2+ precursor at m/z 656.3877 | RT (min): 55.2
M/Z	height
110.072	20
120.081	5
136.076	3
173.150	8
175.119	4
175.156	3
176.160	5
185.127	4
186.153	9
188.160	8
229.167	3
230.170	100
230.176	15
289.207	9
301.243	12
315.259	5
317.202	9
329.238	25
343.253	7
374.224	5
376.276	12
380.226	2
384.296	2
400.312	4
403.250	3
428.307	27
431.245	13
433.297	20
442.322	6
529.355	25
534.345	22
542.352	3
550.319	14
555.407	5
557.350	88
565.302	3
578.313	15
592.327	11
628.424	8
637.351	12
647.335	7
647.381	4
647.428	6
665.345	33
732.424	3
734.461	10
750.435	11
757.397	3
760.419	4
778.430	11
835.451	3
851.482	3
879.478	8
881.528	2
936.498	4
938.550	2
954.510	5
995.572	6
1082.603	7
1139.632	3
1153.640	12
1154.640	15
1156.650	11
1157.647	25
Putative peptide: (tmt)-SGGFSITGK(tmt)
Match probability: 99%
Modified residues: a TMT 6/10/11-plex tag on the N-terminus and a TMT 6/10/11-plex tag on K9
Share of listed intensity explained: 47%
Backbone bonds with an ion: 8 of 8
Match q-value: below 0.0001
Protein: G-protein coupled receptor-associated protein LMBRD2 (LMBRD2, Q68DH5)
Species: Homo sapiens
Fragment ions:
ion	m/z
y1 +K(tmt)	376.276
y2 +G	433.297
y3 +T	534.345
y4 +I	647.428
y5 +S	734.461
y6 +F	881.528
y7 +G	938.550
y8 +G	995.572
b1 +(tmt)-S	317.202
b2 +G	374.224
b3 +G	431.245
b4 +F	578.313
b5 +S	665.345
b6 +I	778.430
b7 +T	879.478
b8 +G	936.498
b5-H2O	647.335
b6-H2O	760.419
a1	289.207
a3	403.250
a4	550.319
a5	637.351
a6	750.435
a7	851.482
parent-H2O++	647.381
F immonium	120.081
tag ion	230.170

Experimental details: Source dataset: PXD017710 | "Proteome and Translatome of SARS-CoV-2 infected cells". The origin of the sample is Homo sapiens. Conditions of this sample: run type: fraction series; material: cells; fraction: 7. The protein sample was treated with trypsin for digestion. Fragmentation was carried out by HCD, with Q Exactive HF as the instrument.